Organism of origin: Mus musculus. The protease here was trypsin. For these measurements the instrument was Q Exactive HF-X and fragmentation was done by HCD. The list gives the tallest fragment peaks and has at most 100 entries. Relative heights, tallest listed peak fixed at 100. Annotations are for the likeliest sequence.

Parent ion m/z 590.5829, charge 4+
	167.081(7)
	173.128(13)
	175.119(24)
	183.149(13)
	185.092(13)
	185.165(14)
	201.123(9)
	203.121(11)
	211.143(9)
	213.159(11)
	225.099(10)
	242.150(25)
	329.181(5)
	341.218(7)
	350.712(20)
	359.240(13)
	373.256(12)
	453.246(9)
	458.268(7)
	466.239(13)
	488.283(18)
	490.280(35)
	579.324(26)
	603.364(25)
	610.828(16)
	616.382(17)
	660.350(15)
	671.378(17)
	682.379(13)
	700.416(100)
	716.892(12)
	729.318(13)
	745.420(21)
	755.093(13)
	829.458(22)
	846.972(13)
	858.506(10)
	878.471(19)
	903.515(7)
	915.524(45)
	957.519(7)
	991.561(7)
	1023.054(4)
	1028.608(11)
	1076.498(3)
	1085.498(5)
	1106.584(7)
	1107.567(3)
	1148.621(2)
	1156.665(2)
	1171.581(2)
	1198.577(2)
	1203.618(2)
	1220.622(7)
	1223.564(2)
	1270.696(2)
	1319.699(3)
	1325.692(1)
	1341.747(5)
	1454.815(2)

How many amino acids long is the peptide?
It has 21 residues.

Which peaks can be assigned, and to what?
- 175.12: y1
- 373.26: y3
- 488.28: y4
- 616.38: y5
- 745.42: y6
- 858.51: y7
- 915.52: y8
- 458.27: y8^2+
- 1028.61: y9
- 1156.67: y10
- 1341.75: y12
- 671.38: y12^2+
- 846.97: y15^2+
- 903.52: y16^2+
- 185.09: b2
- 453.25: b8^2+
- 1023.05: y18-NH3^2+
- 167.08: b2-H2O
- 329.18: int(SLQ)

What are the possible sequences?
PSLQQITHIANQLGLEKDVVR
Conf.: near certain, 99%
Lower-ranked matches: -

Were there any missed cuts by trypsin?
1 found, after K17.

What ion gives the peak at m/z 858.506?
The peak at m/z 858.506 is assigned to y7, which represents the last 7 residues (LEKDVVR), charge 1+.

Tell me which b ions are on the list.
b2 and b8.